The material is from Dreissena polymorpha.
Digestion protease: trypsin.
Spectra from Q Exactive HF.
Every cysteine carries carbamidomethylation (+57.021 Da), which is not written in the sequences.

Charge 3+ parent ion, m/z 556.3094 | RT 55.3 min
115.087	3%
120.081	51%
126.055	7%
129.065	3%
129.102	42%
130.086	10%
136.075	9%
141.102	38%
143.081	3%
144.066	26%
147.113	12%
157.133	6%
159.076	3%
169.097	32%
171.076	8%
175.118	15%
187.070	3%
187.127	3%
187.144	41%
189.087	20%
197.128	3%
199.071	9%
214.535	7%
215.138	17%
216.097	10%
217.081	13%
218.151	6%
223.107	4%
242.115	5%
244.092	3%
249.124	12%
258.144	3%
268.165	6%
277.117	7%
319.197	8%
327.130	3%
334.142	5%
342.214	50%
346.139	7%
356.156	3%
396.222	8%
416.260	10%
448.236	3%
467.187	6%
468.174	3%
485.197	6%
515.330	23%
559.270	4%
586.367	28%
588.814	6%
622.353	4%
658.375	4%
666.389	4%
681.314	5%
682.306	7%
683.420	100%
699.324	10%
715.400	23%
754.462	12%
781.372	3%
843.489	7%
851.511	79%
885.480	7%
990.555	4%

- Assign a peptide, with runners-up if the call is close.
  TIENTGTVPAPAVQIR
Conf.: near certain, 99%
Runners-up: none

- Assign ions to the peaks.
  y6 at 683.42; y8 at 851.51; y6++ at 342.21; a2 at 187.14; PA-CO internal at 141.10; PA internal at 169.10; y5 at 586.37; y4 at 515.33; b2 at 215.14; y1 at 175.12; y7 at 754.46; b7-H2O at 699.32; NT internal at 216.10; y3 at 416.26; PAVQ internal at 396.22; VPA internal at 268.17; y6-NH3 at 666.39; b5 at 559.27; GTV internal at 258.14; b2-H2O at 197.13; TG internal at 159.08; EN internal at 244.09
Probably co-isolated: DTFEGEFKGPIETAK (3+, m/z 556.94): y1 at 147.11; b2 at 217.08; y2 at 218.15; y3 at 319.20; y6 at 658.38; y7 at 715.40; y8 at 843.49